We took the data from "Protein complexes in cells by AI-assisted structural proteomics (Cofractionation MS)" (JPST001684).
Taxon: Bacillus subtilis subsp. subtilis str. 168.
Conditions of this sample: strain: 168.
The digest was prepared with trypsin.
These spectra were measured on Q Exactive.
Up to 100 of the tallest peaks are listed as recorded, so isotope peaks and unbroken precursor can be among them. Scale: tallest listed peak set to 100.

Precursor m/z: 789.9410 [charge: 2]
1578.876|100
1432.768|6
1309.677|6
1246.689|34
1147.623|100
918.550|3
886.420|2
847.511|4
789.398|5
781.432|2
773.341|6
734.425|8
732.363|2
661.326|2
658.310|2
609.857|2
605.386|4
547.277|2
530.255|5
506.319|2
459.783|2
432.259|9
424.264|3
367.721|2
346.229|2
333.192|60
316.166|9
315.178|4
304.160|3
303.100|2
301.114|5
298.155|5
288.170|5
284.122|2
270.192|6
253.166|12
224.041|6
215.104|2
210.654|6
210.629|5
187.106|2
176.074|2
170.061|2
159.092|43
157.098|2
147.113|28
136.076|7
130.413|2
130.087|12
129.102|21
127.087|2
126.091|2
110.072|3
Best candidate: LRHVVEIANDVWK
Certainty: 0.99
PTMs: none
Intensity explained: 88%
Cleavages seen: 10 of 12
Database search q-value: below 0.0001
From protein: Uncharacterized protein YxjG (yxjG, P42318)
Protein's organism: Bacillus subtilis
Neutral mass: 1577.867 Da
Order taken from the database: L1-R2, H3-V4
Ions assigned:
110.072	imm(H)
129.102	y1-H2O
130.087	y1-NH3
147.113	y1
159.092	imm(W)
187.106	int DV-CO
215.104	int DV
253.166	b2-NH3
270.192	b2
301.114	int AND
315.178	y2-H2O
316.166	y2-NH3
333.192	y2
367.721	b6++
424.264	b7++
432.259	y3
459.783	b8++
506.319	b4
530.255	y4-NH3
547.277	y4
605.386	b5
661.326	y5
732.363	y6
734.425	b6
781.432	prec-NH3++
847.511	b7
918.550	b8
1147.623	b10
1246.689	b11
1309.677	y11
1432.768	b12
1578.876	prec